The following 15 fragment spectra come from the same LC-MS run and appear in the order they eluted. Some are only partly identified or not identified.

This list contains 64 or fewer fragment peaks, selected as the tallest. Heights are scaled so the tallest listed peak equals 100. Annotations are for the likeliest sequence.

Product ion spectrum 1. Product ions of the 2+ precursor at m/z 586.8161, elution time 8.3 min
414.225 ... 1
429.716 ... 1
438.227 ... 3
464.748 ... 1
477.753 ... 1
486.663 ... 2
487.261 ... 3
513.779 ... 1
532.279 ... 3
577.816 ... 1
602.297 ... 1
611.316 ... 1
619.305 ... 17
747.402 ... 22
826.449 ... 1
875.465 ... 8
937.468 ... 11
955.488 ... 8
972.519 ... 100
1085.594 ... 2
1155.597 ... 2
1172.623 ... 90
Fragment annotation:
| m/z | ion |
|---|---|
| 532.279 | y4 |
| 619.305 | y5 |
| 747.402 | y6 |
| 875.465 | y7 |
| 438.227 | y7++ |
| 972.519 | y8 |
| 1085.594 | y9 |
| 513.779 | b9++ |
| 602.297 | y5-NH3 |
| 429.716 | y7-NH3++ |
| 955.488 | y8-NH3 |
| 477.753 | y8-H2O++ |
| 577.816 | prec-H2O++ |
| 1172.623 | prec |
Proposed peptides:
1. SLPQKSQRTQ [confident]
Molecular formula: C48H85N17O17
Theoretical neutral mass: 1171.6309 Da
Explained intensity: 92%
Bond coverage: 7 of 9
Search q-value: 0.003
Observed mass: 1171.618 Da

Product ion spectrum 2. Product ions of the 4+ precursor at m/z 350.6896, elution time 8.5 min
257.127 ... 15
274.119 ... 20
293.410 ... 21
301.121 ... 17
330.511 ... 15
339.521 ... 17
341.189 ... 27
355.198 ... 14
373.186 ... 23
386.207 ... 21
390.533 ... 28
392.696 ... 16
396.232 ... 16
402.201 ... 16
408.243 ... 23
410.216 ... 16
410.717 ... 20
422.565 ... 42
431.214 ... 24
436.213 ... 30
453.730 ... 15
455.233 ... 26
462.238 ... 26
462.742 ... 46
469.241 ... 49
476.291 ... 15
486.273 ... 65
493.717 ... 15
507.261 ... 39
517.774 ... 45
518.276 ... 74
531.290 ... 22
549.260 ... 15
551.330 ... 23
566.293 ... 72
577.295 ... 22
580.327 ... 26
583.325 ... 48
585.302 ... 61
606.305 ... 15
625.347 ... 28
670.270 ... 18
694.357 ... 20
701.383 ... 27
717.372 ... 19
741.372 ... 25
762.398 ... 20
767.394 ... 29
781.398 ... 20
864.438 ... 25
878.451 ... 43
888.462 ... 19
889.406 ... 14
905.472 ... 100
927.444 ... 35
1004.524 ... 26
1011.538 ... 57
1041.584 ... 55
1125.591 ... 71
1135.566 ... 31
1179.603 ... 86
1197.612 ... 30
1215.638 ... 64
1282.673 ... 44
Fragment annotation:
| m/z | ion |
|---|---|
| 341.189 | b3 |
| 469.241 | b4 |
| 625.347 | b5 |
| 762.398 | b6 |
| 410.216 | b7++ |
| 453.730 | b8++ |
| 517.774 | b9++ |
| 1197.612 | b10 |
| 373.186 | b6-NH3++ |
| 888.462 | b8-H2O |
| 1179.603 | b10-H2O |
| 436.213 | int. GSKY |
| 606.305 | int. PSQRH |
Proposed peptides:
1. RPSQRHGSKYLA [probable]
Molecular formula: C60H98N22O17
Theoretical neutral mass: 1398.7480 Da
Explained intensity: 20%
Bond coverage: 8 of 11
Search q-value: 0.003
Observed mass: 1398.729 Da

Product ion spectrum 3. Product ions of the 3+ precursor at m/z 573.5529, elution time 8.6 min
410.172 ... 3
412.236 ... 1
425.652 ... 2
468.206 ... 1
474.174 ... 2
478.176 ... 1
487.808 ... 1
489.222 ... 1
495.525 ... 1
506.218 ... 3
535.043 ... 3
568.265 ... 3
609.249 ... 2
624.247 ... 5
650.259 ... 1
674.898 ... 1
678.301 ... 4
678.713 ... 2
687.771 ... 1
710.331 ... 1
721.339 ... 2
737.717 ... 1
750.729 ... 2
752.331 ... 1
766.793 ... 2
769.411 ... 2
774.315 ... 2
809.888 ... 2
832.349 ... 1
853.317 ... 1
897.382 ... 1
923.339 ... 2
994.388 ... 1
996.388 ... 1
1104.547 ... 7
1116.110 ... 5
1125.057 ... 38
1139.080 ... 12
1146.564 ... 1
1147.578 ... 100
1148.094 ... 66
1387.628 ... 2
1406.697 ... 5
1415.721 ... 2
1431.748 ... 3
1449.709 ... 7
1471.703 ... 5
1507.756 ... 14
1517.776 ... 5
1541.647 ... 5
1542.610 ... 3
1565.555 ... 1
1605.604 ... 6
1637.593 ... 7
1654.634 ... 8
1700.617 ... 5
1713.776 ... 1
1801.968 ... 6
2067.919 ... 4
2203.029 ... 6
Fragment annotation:
| m/z | ion |
|---|---|
| 474.174 | y4 |
| 624.247 | y11++ |
| 1605.604 | y15 |
| 923.339 | b9 |
| 994.388 | b10 |
| 410.172 | y4-CH4SO |
| 425.652 | y8-NH3++ |
| 687.771 | b13-H2O++ |
Proposed peptides:
1. (ac)-AGEGDHQDAAHNM(ox)GNH [probable]
Molecular formula: C66H95N25O28S
Theoretical neutral mass: 1717.6499 Da
Explained intensity: 6%
Bond coverage: 5 of 15
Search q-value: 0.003
Observed mass: 1717.637 Da

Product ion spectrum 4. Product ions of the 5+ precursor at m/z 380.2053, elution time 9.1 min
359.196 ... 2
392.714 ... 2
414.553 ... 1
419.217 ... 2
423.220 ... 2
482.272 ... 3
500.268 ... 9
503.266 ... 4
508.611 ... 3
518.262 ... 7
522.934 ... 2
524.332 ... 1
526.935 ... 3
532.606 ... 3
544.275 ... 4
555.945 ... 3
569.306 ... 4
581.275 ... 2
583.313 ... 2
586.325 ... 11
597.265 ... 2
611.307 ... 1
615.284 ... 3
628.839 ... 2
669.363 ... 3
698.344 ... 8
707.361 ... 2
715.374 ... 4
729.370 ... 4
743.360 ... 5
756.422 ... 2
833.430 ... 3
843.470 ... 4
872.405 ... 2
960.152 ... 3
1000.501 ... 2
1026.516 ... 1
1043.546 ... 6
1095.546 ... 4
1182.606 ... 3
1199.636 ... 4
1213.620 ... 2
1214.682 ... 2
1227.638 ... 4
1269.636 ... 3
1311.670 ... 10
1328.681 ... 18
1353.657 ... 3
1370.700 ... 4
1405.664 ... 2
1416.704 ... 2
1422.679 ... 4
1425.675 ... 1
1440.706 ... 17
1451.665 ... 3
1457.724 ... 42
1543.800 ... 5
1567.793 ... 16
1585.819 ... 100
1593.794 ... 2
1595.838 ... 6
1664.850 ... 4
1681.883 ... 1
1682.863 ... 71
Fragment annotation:
| m/z | ion |
|---|---|
| 359.196 | y3 |
| 586.325 | y5 |
| 715.374 | y6 |
| 843.470 | y7 |
| 1043.546 | y9 |
| 1199.636 | y10 |
| 1328.681 | y11 |
| 1457.724 | y12 |
| 729.370 | y12++ |
| 1585.819 | y13 |
| 1682.863 | y14 |
| 1311.670 | b11 |
| 569.306 | y5-NH3 |
| 698.344 | y6-NH3 |
| 1026.516 | y9-NH3 |
| 1440.706 | y12-NH3 |
| 1567.793 | y13-H2O |
| 1664.850 | y14-H2O |
| 833.430 | y14-NH3++ |
| 419.217 | b7-NH3++ |
| 583.313 | b10-NH3++ |
Proposed peptides:
1. TIPKEERAEKEARRPS [confident]
Molecular formula: C79H137N27O27
Theoretical neutral mass: 1896.0177 Da
Explained intensity: 72%
Bond coverage: 10 of 15
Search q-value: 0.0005
Observed mass: 1895.990 Da

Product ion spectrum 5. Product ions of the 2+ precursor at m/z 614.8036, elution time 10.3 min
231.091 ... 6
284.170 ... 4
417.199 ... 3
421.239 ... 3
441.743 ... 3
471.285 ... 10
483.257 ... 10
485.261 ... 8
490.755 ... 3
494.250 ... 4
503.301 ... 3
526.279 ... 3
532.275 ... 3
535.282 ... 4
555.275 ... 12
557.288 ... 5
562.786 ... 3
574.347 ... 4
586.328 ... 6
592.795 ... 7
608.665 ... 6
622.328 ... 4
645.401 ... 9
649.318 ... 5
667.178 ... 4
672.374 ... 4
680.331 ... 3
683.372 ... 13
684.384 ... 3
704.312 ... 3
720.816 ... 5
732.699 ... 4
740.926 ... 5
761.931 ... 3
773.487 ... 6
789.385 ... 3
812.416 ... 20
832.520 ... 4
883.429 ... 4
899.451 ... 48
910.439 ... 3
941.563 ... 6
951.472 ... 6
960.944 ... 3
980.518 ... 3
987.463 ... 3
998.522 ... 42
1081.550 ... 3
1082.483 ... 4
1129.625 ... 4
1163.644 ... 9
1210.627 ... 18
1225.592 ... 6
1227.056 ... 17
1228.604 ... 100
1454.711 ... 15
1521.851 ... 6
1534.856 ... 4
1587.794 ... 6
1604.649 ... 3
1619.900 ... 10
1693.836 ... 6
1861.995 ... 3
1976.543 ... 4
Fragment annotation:
| m/z | ion |
|---|---|
| 284.170 | y2 |
| 483.257 | y4 |
| 683.372 | y6 |
| 812.416 | y7 |
| 899.451 | y8 |
| 998.522 | y9 |
| 231.091 | b2 |
| 417.199 | b4 |
| 1082.483 | b10 |
| 980.518 | y9-H2O |
| 490.755 | y9-H2O++ |
| 555.275 | y10-H2O++ |
| 1228.604 | prec |
| 684.384 | y6 isotope |
Proposed peptides:
1. TEVSETVAQHK [confident]
Molecular formula: C51H85N15O20
Theoretical neutral mass: 1227.6095 Da
Explained intensity: 50%
Bond coverage: 7 of 10
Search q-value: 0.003
Observed mass: 1227.593 Da

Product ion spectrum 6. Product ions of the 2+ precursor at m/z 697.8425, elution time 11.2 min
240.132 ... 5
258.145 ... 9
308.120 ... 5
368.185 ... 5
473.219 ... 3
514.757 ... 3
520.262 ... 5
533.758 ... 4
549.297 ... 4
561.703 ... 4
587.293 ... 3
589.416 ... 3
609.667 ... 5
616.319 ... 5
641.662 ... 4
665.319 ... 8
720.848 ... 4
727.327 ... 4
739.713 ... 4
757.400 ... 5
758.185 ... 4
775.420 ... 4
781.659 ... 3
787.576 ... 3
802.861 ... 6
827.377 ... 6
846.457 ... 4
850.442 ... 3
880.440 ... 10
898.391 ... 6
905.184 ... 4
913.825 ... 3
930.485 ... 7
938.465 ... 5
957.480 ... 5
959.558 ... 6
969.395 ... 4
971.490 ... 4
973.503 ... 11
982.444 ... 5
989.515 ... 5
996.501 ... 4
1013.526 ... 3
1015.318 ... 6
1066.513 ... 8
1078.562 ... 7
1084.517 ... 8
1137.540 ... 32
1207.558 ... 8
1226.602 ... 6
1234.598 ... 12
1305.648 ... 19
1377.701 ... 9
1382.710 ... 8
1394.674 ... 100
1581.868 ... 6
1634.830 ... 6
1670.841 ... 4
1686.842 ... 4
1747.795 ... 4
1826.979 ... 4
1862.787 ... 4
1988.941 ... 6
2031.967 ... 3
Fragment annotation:
| m/z | ion |
|---|---|
| 258.145 | y3 |
| 1084.517 | y12 |
| 1226.602 | y14 |
| 240.132 | b3 |
| 368.185 | b5 |
| 665.319 | b8 |
| 880.440 | b10 |
| 1066.513 | b12 |
| 533.758 | b12++ |
| 1137.540 | b13 |
| 1234.598 | b14 |
| 1305.648 | b15 |
| 775.420 | b9-H2O |
| 1394.674 | prec |
Proposed peptides:
1. APAAGPEAKSDAAPAA [confident]
Molecular formula: C59H95N17O22
Theoretical neutral mass: 1393.6838 Da
Explained intensity: 49%
Bond coverage: 10 of 15
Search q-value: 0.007
Observed mass: 1393.670 Da

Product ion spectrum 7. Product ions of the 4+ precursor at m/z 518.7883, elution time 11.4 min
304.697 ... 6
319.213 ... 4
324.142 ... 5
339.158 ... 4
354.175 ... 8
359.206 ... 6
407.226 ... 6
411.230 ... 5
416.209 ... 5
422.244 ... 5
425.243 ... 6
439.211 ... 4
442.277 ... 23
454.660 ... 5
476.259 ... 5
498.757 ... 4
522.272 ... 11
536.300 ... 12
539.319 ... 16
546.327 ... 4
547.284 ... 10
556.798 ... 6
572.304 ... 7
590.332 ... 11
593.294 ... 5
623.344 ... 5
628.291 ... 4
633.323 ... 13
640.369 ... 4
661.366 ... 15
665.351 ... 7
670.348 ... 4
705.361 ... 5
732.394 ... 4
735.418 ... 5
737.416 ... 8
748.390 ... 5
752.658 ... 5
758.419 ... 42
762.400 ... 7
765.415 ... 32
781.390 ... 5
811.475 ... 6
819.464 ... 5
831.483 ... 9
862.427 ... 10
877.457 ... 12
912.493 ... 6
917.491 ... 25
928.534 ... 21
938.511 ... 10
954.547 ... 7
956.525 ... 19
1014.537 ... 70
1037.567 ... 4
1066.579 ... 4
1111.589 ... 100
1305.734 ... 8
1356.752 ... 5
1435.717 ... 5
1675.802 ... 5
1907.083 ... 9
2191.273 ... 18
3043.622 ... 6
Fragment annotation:
| m/z | ion |
|---|---|
| 354.175 | y3 |
| 522.272 | y5 |
| 593.294 | y6 |
| 917.491 | y9 |
| 1014.537 | y10 |
| 1111.589 | y11 |
| 442.277 | b4 |
| 539.319 | b5 |
| 765.415 | b7 |
| 498.757 | y10-H2O++ |
| 547.284 | y11-H2O++ |
| 758.419 | y15-H2O++ |
| 425.243 | b4-NH3 |
| 748.390 | b7-NH3 |
| 737.416 | a7 |
| 411.230 | int. KNAP |
| 422.244 | int. PPRA |
| 590.332 | int. PPPRAA |
Proposed peptides:
1. KKNAPPEPVPPPRAAPAPTH [probable]
Molecular formula: C94H150N28O25
Theoretical neutral mass: 2071.1327 Da
Explained intensity: 54%
Bond coverage: 9 of 19
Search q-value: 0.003
Observed mass: 2071.124 Da

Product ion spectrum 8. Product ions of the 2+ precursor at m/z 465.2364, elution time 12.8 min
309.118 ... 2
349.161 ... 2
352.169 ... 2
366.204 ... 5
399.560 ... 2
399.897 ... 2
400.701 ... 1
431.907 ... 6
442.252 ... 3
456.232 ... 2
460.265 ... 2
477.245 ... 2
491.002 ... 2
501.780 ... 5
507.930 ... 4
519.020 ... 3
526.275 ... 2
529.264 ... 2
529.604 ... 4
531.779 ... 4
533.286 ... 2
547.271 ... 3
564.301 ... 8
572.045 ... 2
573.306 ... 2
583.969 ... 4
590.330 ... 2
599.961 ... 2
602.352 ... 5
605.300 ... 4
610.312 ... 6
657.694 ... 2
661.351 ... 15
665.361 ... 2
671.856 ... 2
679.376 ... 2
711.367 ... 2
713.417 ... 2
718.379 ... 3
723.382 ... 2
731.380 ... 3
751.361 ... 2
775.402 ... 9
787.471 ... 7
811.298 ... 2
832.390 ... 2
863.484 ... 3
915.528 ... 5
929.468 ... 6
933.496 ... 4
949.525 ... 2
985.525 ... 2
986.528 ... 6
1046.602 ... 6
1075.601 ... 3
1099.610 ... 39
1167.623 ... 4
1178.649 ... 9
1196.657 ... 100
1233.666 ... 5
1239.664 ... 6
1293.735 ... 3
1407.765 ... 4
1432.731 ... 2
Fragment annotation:
| m/z | ion |
|---|---|
| 366.204 | y3 |
| 564.301 | y5 |
| 718.379 | y7 |
| 775.402 | y8 |
| 661.351 | b8 |
| 456.232 | prec-H2O++ |
| 929.468 | prec |
Proposed peptides:
1. GPGGPPTPLH [probable]
Molecular formula: C42H64N12O12
Theoretical neutral mass: 928.4767 Da
Explained intensity: 13%
Bond coverage: 5 of 9
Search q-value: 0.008
Observed mass: 928.458 Da

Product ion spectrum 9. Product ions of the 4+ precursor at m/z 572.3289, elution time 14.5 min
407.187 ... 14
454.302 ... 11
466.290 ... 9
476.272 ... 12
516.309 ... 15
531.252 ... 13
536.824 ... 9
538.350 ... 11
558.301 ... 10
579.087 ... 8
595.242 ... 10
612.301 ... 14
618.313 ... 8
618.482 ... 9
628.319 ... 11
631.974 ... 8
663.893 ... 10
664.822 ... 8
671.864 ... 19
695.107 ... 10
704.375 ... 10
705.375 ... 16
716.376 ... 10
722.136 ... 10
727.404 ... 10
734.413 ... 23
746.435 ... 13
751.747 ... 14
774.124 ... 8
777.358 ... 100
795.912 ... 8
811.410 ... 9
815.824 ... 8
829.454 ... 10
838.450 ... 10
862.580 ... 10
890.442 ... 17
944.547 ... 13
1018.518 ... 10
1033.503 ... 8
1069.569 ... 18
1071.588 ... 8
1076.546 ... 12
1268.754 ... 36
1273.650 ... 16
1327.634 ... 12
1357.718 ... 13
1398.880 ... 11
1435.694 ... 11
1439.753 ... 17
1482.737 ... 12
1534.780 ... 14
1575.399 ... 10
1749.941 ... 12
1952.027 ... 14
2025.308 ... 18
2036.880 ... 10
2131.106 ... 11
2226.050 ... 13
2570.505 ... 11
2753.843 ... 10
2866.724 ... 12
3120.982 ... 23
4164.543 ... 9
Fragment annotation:
| m/z | ion |
|---|---|
| 407.187 | y3 |
| 734.413 | y6 |
| 944.547 | y8 |
| 536.824 | y9++ |
| 1268.754 | y11 |
| 466.290 | y12+++ |
| 777.358 | b6 |
| 890.442 | b7 |
| 558.301 | b9++ |
Proposed peptides:
1. FRAWTDIKPVKPIKAKPQY [probable]
Molecular formula: C110H172N28O25
Theoretical neutral mass: 2285.3048 Da
Explained intensity: 26%
Bond coverage: 8 of 18
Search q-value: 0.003
Observed mass: 2285.286 Da

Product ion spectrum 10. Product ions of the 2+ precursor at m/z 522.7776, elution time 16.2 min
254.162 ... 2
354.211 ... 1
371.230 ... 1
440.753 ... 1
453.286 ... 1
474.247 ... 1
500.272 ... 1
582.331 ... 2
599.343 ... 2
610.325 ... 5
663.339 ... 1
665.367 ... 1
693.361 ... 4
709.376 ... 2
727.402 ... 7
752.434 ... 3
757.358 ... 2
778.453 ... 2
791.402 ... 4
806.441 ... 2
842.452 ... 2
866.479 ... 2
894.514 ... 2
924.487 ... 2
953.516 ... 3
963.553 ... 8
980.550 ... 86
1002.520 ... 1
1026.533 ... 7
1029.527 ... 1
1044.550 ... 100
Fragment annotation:
| m/z | ion |
|---|---|
| 663.339 | y5 |
| 791.402 | y6 |
| 474.247 | y7++ |
| 254.162 | b2 |
| 610.325 | b5 |
| 757.358 | b6 |
| 371.230 | y3-CH4SO |
| 500.272 | y4-CH4SO |
| 599.343 | y5-CH4SO |
| 727.402 | y6-CH4SO |
| 693.361 | b6-CH4SO |
| 806.441 | b7-CH4SO |
| 582.331 | a5 |
| 1044.550 | prec |
Proposed peptides:
1. PRQVEM(ox)IR [probable]
Molecular formula: C43H77N15O13S
Theoretical neutral mass: 1043.5546 Da
Explained intensity: 51%
Bond coverage: 5 of 7
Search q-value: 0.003
Observed mass: 1043.541 Da

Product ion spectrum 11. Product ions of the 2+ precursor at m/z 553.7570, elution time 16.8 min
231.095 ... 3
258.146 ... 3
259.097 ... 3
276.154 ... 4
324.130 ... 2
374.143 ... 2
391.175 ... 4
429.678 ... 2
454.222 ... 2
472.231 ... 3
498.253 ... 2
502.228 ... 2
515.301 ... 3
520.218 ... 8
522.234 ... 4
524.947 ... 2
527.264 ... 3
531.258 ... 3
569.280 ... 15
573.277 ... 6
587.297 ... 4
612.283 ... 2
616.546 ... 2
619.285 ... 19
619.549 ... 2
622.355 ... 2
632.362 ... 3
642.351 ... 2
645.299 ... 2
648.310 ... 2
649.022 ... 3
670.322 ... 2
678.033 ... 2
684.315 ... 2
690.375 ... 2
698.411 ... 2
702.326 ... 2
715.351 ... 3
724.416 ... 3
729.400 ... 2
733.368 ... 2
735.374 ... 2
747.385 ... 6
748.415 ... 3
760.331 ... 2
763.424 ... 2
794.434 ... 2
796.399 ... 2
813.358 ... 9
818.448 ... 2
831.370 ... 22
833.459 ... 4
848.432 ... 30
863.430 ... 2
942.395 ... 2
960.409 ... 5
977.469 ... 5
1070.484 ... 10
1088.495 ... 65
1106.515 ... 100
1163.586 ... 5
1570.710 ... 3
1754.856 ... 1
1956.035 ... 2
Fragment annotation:
| m/z | ion |
|---|---|
| 276.154 | y2 |
| 391.175 | y3 |
| 520.218 | y4 |
| 619.285 | y5 |
| 747.385 | y6 |
| 848.432 | y7 |
| 977.469 | y8 |
| 259.097 | b2 |
| 587.297 | b5 |
| 831.370 | b7 |
| 960.409 | b8 |
| 258.146 | y2-H2O |
| 569.280 | b5-H2O |
| 813.358 | b7-H2O |
| 942.395 | b8-H2O |
| 231.095 | a2 |
| 1106.515 | prec |
| 472.231 | int. KVED |
Proposed peptides:
1. EETKVEDEK [confident]
Molecular formula: C45H75N11O21
Theoretical neutral mass: 1105.5139 Da
Explained intensity: 58%
Bond coverage: 8 of 8
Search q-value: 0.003
Observed mass: 1105.499 Da

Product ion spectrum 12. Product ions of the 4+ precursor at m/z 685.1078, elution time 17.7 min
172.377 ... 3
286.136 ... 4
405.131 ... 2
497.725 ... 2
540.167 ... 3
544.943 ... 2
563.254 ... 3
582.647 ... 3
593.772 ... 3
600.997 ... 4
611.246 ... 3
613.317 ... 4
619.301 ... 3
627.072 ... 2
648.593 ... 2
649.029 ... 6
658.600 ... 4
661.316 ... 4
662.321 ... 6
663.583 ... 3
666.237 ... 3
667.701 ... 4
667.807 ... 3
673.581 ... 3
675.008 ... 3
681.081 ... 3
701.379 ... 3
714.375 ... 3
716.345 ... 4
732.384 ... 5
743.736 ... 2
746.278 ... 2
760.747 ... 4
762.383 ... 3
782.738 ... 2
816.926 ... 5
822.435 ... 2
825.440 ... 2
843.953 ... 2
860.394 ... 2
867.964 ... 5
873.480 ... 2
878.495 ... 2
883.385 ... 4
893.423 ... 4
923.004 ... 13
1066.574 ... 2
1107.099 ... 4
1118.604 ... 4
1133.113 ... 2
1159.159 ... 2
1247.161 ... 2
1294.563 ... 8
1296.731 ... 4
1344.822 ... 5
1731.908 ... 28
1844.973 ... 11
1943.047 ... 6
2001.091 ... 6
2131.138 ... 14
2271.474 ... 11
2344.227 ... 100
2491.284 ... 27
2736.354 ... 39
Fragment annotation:
| m/z | ion |
|---|---|
| 893.423 | y8 |
| 816.926 | b14++ |
| 1731.908 | b15 |
| 1844.973 | b16 |
| 923.004 | b16++ |
| 2001.091 | b18 |
| 667.701 | b18+++ |
| 743.736 | b20+++ |
| 2344.227 | b21 |
| 2491.284 | b22 |
| 1296.731 | b11-CH4SO |
| 286.136 | int. VGE |
Proposed peptides:
1. KFM(ox)KKLPRDAEASNVLVGEVDFLD [likely]
Observed mass: 2736.402 Da

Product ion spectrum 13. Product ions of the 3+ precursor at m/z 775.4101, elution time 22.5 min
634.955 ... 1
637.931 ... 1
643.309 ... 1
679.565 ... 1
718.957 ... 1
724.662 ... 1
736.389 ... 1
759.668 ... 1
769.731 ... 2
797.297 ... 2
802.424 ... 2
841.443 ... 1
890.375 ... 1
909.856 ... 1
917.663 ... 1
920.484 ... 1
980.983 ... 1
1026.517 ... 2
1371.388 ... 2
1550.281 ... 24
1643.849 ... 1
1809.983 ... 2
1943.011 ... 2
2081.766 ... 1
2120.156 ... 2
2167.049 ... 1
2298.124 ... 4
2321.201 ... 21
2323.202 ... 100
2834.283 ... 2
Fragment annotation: -
Proposed peptides: unidentified
Observed mass: 2323.208 Da

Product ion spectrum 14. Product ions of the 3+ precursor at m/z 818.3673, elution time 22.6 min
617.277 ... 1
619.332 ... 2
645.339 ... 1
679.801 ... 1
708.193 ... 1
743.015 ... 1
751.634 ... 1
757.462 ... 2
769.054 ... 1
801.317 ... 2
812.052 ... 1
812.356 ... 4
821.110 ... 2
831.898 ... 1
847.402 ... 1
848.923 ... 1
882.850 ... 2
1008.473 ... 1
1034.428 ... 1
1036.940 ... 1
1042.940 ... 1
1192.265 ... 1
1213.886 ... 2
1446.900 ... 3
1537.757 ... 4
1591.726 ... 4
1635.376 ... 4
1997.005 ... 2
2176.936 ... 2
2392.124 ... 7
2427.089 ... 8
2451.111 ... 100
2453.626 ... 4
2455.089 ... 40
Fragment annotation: -
Proposed peptides: not identified
Observed mass: 2452.080 Da

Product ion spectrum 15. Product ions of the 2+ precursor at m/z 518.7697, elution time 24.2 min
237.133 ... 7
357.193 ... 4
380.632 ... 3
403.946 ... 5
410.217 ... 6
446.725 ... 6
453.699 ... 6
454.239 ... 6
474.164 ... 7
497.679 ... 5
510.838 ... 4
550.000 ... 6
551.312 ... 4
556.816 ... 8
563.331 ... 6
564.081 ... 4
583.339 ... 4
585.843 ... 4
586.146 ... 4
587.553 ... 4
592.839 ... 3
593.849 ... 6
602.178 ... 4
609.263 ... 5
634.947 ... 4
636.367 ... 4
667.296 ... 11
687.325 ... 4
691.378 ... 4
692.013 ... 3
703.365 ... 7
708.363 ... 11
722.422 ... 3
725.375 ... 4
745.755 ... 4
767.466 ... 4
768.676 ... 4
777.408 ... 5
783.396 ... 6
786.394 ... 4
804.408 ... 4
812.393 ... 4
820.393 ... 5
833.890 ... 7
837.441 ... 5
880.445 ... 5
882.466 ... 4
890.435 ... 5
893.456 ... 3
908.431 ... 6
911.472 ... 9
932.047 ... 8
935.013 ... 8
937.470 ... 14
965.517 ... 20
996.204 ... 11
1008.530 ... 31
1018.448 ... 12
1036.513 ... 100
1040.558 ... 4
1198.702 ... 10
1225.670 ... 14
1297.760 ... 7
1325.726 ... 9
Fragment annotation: -
Proposed peptides: unassigned
Observed mass: 1035.525 Da

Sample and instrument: Source species: Rattus norvegicus. Sample details: material: striatal slice releasate; extract: C18 microbead capture. Undigested sample; no protease applied. The instrument used was timsTOF Pro 2.